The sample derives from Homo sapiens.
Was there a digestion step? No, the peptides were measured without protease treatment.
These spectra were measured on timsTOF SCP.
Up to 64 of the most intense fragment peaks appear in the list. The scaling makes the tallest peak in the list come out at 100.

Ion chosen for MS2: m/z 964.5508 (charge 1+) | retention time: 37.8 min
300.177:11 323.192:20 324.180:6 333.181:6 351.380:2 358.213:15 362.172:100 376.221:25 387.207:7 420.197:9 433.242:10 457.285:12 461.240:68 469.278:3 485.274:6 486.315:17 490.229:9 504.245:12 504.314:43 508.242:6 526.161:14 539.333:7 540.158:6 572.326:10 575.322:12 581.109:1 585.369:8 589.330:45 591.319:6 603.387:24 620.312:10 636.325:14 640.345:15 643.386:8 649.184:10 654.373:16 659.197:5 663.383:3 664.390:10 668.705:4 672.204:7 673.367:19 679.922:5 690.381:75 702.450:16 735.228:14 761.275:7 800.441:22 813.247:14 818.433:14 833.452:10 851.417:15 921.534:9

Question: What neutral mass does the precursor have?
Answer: The m/z less the proton mass (1.00728), all multiplied by 1, is 963.544 Da.

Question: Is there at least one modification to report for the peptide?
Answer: The answer is no.

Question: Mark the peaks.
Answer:
- 376.221: y3
- 504.314: y4
- 603.387: y5
- 702.450: y6
- 362.172: b3
- 461.240: b4
- 589.330: b5
- 690.381: b6
- 818.433: b7
- 358.213: y3-H2O
- 585.369: y5-H2O
- 673.367: b6-NH3
- 800.441: b7-H2O
- 433.242: a4

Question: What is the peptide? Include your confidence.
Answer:
- FDVVKTQK 0.99

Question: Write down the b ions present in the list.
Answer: b3, b4, b5, b6 and b7.

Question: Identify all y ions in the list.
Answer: y3, y4, y5 and y6.